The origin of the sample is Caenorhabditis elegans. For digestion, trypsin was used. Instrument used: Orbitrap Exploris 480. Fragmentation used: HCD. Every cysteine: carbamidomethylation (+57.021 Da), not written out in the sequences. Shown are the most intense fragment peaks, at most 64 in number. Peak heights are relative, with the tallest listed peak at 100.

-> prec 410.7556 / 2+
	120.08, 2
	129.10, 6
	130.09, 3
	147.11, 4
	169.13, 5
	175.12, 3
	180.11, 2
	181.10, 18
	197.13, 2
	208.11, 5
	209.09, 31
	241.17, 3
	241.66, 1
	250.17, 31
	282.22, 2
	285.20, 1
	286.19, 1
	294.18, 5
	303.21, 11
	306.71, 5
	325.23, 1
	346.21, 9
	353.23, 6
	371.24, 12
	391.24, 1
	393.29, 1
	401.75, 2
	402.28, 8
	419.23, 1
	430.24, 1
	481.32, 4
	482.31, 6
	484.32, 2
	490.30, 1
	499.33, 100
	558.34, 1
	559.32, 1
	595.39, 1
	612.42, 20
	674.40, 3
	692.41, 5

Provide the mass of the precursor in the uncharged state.
Applying (m/z − 1.00728) × 2 yields 819.497 Da.

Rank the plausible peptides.
(pyro)-QPLPVRK (confidence 0.99)

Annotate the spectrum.
y1-H2O 129.10, y1-NH3 130.09, y1 147.11, int. PV-CO 169.13, a2 181.10, int. PV 197.13, b2 209.09, y4-NH3 2+ 241.66, y4 2+ 250.17, y2-H2O 285.20, y2-NH3 286.19, a3 294.18, y2 303.21, y5 2+ 306.71, int. PVR 353.23, a4 391.24, precursor-H2O 2+ 401.75, y3 402.28, b4 419.23, y4-H2O 481.32, y4-NH3 482.31, y4 499.33, y5-NH3 595.39, y5 612.42, b6 674.40